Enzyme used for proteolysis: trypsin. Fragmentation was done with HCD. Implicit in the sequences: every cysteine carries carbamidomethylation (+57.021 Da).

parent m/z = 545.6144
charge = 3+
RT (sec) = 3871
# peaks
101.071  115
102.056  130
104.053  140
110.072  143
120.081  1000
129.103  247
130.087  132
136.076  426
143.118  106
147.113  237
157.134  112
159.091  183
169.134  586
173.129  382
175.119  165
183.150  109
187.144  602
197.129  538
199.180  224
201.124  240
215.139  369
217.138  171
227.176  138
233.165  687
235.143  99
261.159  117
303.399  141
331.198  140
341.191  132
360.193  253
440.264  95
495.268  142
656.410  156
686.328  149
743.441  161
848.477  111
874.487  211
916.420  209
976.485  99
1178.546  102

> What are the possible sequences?
FIPVYVTEN[+0.9840]MVGHK, probability 95%

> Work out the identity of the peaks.
147.113  y1
341.191  y3
440.264  y4
686.328  y6
916.420  y8
1178.546  y10
261.159  b2
129.103  y1-H2O
130.087  y1-NH3
233.165  a2
360.193  internal PVY
102.056  E immonium
104.053  M immonium
110.072  H immonium
120.081  F immonium
136.076  Y immonium

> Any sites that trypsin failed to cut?
No site was missed.

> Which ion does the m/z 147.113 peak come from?
m/z 147.113 is identified as y1, representing the last residue (K), charge 1+.